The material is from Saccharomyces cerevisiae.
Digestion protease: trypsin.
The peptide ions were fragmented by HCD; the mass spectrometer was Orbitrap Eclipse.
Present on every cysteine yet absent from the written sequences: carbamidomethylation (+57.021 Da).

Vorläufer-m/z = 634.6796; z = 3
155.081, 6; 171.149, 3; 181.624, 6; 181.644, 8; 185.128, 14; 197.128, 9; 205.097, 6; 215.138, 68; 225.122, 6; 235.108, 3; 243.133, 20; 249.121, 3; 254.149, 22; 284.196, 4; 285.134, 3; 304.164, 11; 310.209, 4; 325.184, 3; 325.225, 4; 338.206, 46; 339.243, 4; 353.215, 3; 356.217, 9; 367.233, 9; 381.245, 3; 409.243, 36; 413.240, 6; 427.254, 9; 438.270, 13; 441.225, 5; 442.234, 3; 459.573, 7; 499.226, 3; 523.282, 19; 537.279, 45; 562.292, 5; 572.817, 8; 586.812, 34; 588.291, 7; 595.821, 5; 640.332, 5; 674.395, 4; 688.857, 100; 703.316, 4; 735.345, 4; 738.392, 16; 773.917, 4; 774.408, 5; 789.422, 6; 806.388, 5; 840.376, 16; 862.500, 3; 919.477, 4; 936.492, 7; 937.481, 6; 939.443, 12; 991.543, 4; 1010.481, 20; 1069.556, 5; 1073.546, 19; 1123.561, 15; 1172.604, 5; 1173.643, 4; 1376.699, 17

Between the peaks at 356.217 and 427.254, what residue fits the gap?
The spacing of 71.037 matches alanine (A), whose residue mass is 71.037.

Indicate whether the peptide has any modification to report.
The answer is no.

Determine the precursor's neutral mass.
1901.017 Da. Working: subtract the proton mass 1.00728 from the m/z, then multiply by 3.

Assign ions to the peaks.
[(205.10, "y1 +W"), (304.16, "y2 +V"), (441.23, "y3 +H"), (588.29, "y4 +F"), (703.32, "y5 +D"), (840.38, "y6 +H"), (939.44, "y7 +V"), (1010.48, "y8 +A"), (1123.56, "y9 +I"), (562.29, "y9^2+"), (640.33, "y11^2+ +GV"), (1376.70, "y12 +P"), (688.86, "y12^2+"), (738.39, "y13^2+ +V"), (773.92, "y14^2+ +A"), (243.13, "b2 +EI"), (356.22, "b3 +L"), (427.25, "b4 +A"), (225.12, "b2-H2O"), (338.21, "b3-H2O"), (409.24, "b4-H2O"), (215.14, "a2"), (155.08, "int PG"), (185.13, "int LA"), (197.13, "int VP"), (254.15, "int VPG"), (284.20, "int LAV"), (285.13, "int FH"), (325.18, "int AVPG"), (353.22, "int VPGV"), (367.23, "int PGVI"), (438.27, "int PGVIA"), (499.23, "int VHDF")]

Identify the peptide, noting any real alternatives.
EILAVPGVIAVHDFHVW [near certain, 99%]

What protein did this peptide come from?
Vacuolar zinc transporter ZRC1 (ZRC1, P20107), residues 310 to 326.

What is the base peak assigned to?
m/z 688.857 is due to y12^2+, that is, the last 12 residues (PGVIAVHDFHVW), charge 2+.

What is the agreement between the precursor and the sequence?
Calculation gives m/z 634.6806, hence an error of -1.6 ppm.

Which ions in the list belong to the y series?
y1, y2, y3, y4, y5, y6, y7, y8, y9, y11, y12, y13 and y14.